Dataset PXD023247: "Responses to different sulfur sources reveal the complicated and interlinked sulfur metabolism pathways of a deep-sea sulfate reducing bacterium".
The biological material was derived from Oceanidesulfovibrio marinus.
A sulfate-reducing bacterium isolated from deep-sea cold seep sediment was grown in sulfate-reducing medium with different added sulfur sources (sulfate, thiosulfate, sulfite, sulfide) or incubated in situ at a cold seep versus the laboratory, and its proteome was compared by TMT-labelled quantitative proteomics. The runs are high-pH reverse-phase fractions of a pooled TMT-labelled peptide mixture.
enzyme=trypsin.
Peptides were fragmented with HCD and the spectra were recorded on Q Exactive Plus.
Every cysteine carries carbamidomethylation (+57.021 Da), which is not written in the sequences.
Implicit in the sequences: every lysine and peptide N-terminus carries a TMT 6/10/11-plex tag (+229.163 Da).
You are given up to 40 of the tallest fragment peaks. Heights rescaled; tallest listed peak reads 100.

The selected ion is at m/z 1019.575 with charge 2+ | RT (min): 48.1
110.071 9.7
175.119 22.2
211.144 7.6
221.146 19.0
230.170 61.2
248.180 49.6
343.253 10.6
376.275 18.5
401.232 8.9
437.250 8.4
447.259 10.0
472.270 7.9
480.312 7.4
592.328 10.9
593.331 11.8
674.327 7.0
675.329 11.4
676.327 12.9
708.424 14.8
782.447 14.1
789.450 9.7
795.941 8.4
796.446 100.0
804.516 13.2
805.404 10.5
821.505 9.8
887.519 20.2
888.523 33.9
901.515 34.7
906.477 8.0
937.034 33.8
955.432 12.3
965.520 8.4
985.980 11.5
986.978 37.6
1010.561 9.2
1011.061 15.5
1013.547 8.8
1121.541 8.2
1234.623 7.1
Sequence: GNAGFETSQIKPIAF
ID confidence: 99%
Molecular formula: C88[13C]8H150N20[15N]2O26
Monoisotopic mass: 2037.1301 Da
Share of listed intensity explained: 44%
Backbone bonds with an ion: 8 of 14
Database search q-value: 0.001
Precursor neutral mass: 2037.135 Da
Specificity: one end was not made by the enzyme
Assignments:
110.071 9.7 (?)
175.119 22.2 (?)
211.144 7.6 (?)
221.146 19.0 (?)
230.170 61.2 (cleaved tag)
248.180 49.6 (?)
343.253 10.6 (?)
376.275 18.5 (?)
401.232 8.9 (b2)
437.250 8.4 (?)
447.259 10.0 (y4)
472.270 7.9 (b3)
480.312 7.4 (?)
592.328 10.9 (?)
593.331 11.8 (?)
674.327 7.0 (?)
675.329 11.4 (?)
676.327 12.9 (?)
708.424 14.8 (?)
782.447 14.1 (?)
789.450 9.7 (?)
795.941 8.4 (?)
796.446 100.0 (b11²⁺)
804.516 13.2 (y5)
805.404 10.5 (b6)
821.505 9.8 (?)
887.519 20.2 (?)
888.523 33.9 (?)
901.515 34.7 (b13²⁺)
906.477 8.0 (?)
937.034 33.8 (b14²⁺)
955.432 12.3 (?)
965.520 8.4 (?)
985.980 11.5 (?)
986.978 37.6 (?)
1010.561 9.2 (precursor-H2O²⁺)
1011.061 15.5 (precursor-NH3²⁺)
1013.547 8.8 (?)
1121.541 8.2 (b9)
1234.623 7.1 (b10)